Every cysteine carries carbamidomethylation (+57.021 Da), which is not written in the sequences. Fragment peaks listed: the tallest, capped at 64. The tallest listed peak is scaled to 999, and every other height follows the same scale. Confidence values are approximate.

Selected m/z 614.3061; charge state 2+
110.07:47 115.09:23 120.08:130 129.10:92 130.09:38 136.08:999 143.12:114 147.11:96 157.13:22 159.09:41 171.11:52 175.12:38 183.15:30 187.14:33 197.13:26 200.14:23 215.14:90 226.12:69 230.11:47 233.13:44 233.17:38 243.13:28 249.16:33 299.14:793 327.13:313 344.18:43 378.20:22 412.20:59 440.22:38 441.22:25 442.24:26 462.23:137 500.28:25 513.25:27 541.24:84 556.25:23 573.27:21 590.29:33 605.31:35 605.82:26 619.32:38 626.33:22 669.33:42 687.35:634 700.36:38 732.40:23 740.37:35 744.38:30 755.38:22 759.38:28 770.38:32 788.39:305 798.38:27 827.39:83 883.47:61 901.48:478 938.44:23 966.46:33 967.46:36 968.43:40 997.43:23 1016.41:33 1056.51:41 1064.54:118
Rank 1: YYLTPQWEK
Posterior probability: 99%
Theoretical neutral mass: 1226.5972 Da | Precursor mass error: +0.4 ppm | Explained intensity: 77% | Bond coverage: 7 of 8 | Precursor neutral mass: 1226.598 Da | Order not shown by the fragments: W7-E8
Peak labels: y1-H2O at 129.10, y1-NH3 at 130.09, immonium Y at 136.08, y1 at 147.11, immonium W at 159.09, internal-LT-CO at 187.14, internal-LT-H2O at 197.13, internal-LT at 215.14, internal-PQ at 226.12, a2 at 299.14, b2 at 327.13, y5^2+ at 344.18, internal-YLT at 378.20, internal-PQW at 412.20, y7-H2O^2+ at 442.24, y3 at 462.23, internal-TPQW at 513.25, internal-PQWE at 541.24, y4-NH3 at 573.27, y4 at 590.29, p-H2O^2+ at 605.31, y5-H2O at 669.33, y5 at 687.35, y6-H2O at 770.38, y6 at 788.39, y7-H2O at 883.47, y7 at 901.48, y8 at 1064.54

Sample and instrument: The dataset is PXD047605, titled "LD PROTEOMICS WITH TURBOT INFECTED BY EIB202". Biological source: Scophthalmus maximus. Sample details: material: liver lipid droplets; time: 48 hours post-injection; treatment: PBS injection (control). The proteins underwent trypsin digestion. MS/MS on Q Exactive HF, fragmentation by HCD.